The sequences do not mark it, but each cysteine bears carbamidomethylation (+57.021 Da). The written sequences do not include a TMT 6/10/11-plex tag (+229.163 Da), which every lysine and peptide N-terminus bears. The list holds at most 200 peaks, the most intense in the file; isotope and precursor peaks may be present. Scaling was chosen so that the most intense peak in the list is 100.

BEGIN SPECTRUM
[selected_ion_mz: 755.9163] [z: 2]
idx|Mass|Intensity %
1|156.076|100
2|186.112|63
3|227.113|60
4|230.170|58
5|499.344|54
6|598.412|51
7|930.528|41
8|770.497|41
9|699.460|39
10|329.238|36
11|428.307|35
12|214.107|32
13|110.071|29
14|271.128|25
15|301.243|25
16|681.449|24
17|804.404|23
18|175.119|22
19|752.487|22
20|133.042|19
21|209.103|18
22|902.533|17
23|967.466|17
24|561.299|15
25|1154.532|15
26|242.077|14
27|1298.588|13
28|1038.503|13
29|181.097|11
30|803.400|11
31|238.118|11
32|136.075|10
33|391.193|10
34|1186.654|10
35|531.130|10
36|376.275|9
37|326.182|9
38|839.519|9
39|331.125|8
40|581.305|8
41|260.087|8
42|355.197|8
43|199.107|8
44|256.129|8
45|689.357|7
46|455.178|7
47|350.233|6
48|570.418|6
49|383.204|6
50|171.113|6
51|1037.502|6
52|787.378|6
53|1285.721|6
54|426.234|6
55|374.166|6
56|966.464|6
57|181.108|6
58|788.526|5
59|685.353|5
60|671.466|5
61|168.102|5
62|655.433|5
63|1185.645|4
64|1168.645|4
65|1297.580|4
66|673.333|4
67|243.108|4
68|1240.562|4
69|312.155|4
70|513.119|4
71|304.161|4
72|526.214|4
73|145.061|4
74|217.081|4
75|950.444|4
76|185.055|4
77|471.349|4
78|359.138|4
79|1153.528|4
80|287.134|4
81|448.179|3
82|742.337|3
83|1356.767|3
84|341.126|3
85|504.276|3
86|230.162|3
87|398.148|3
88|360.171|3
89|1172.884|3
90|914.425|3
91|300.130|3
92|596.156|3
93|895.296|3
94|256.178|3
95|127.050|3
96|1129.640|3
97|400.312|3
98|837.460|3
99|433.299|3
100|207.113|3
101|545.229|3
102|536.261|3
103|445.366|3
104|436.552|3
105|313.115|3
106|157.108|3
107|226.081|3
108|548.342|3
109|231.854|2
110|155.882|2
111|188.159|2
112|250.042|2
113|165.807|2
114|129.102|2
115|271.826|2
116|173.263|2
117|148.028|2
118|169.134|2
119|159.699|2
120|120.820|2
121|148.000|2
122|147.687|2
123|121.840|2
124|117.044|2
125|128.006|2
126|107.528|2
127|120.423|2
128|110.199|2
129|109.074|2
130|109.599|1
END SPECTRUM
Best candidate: VVAVTACPTGVAH
P(correct): 99%
Modified residues: only the fixed ones | Chemical formula: C63[13C]4H112N17[15N]O19S | Precursor mass error: +0.3 ppm | Share of listed intensity explained: 57% | Bond coverage: 11 of 12 | Peptide ends: one end was not made by the enzyme
Labelled peaks: 156.076 [y1] | 227.113 [y2] | 326.182 [y3] | 383.204 [y4] | 581.305 [y6] | 329.238 [b1] | 428.307 [b2] | 499.344 [b3] | 598.412 [b4] | 699.460 [b5] | 770.497 [b6] | 930.528 [b7] | 1185.645 [b10] | 209.103 [y2-H2O] | 681.449 [b5-H2O] | 752.487 [b6-H2O] | 301.243 [a1] | 400.312 [a2] | 471.349 [a3] | 570.418 [a4] | 671.466 [a5] | 902.533 [a7] | 171.113 [int(VA)] | 181.097 [int(PT-H2O)] | 199.107 [int(PT)] | 238.118 [int(PTG-H2O)] | 256.129 [int(PTG)] | 341.126 [int(CPT-H2O)] | 355.197 [int(PTGV)] | 359.138 [int(CPT)] | 426.234 [int(PTGVA)] | 110.071 [imm H] | 133.042 [imm C(cam)] | 230.170 [cleaved tag]

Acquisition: Digestion: trypsin. Mass spectrometer used: Orbitrap Fusion Lumos.